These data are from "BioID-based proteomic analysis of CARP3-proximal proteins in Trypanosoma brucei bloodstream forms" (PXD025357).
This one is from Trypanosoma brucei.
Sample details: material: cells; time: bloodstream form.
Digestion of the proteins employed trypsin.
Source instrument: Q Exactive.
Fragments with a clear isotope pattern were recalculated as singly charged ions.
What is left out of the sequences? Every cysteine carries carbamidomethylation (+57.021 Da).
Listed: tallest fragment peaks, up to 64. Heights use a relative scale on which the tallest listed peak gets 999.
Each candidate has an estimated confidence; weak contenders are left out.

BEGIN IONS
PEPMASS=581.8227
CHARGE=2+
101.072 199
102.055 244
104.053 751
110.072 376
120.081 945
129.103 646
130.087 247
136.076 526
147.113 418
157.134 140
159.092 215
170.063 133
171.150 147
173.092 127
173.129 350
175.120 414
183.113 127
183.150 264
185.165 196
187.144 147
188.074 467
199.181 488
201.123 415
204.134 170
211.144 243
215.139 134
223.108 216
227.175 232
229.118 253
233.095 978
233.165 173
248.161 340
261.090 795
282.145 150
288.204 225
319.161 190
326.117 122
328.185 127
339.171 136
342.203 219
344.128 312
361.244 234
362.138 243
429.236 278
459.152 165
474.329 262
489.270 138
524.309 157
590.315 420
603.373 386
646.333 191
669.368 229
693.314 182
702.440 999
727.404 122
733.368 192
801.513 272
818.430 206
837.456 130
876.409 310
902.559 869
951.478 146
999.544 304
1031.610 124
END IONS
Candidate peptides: no peptide assigned